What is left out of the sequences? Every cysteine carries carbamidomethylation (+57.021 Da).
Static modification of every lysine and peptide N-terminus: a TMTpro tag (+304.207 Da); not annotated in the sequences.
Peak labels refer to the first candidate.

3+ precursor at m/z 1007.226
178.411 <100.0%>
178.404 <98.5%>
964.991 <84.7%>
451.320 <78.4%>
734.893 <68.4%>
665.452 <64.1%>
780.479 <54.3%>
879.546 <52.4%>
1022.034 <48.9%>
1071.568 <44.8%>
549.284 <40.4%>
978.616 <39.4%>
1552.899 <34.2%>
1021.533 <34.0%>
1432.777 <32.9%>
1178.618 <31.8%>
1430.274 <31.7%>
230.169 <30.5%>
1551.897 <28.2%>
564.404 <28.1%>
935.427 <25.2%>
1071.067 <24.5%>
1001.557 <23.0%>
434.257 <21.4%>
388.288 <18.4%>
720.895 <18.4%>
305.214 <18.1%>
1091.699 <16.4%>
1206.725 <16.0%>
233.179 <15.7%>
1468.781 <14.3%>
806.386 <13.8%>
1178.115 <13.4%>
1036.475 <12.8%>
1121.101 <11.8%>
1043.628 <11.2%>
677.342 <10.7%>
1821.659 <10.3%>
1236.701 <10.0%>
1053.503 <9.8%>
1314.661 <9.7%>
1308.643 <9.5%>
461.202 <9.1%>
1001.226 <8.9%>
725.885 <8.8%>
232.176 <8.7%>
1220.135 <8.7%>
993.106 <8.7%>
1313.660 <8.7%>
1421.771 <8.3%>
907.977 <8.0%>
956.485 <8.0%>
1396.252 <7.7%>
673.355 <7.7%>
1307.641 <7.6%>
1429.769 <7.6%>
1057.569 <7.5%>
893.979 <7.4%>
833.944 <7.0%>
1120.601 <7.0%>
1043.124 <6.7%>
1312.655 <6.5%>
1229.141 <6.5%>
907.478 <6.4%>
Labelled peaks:
* 451.320 = y1 +K
* 564.404 = y2 +L
* 665.452 = y3 +T
* 780.479 = y4 +D
* 879.546 = y5 +V
* 978.616 = y6 +V
* 1091.699 = y7 +I
* 1206.725 = y8 +D
* 1551.897 = y11 +PTF
* 1043.124 = y13 2+ +TK
* 434.257 = b1 +E
* 549.284 = b2 +D
* 677.342 = b3 +Q
* 806.386 = b4 +E
* 935.427 = b5 +E
* 1036.475 = b6 +T
* 1468.781 = b7 +K
* 734.893 = b7 2+
* 833.944 = b9 2+ +PT
* 907.478 = b10 2+ +F
* 964.991 = b11 2+ +D
* 1021.533 = b12 2+ +I
* 1071.067 = b13 2+ +V
* 1120.601 = b14 2+ +V
* 1178.115 = b15 2+ +D
* 725.885 = b7-H2O 2+
* 956.485 = b11-NH3 2+
* 1220.135 = b16-NH3 2+
* 1001.226 = p-H2O 3+
* 1001.557 = p-NH3 3+
* 461.202 = internal PTFD
* 673.355 = internal PTFDIV
* 305.214 = whole tag
* 907.977 = b10 2+ isotope
* 1022.034 = b12 2+ isotope
* 1043.628 = y13 2+ isotope
* 1071.568 = b13 2+ isotope
* 1121.101 = b14 2+ isotope
* 1178.618 = b15 2+ isotope
* 1552.899 = y11 isotope
Likeliest peptide: EDQEETKPTFDIVVDTLK
ID confidence: 99%
Next best: nothing close
PTMs: only the fixed ones | Calculated monoisotopic mass: 3018.6583 Da | Matched intensity: 69% | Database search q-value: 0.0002 | Protein: Sacsin (SACS, Q9NZJ4) | Protein's organism: Homo sapiens | Neutral mass: 3018.656 Da | Order taken from the database: P8-T9

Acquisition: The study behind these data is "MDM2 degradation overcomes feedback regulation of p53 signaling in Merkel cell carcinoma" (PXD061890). Biological source: Homo sapiens. Digestion enzyme: trypsin. The fragmentation method was HCD, and the measurements were made on Orbitrap Fusion Lumos.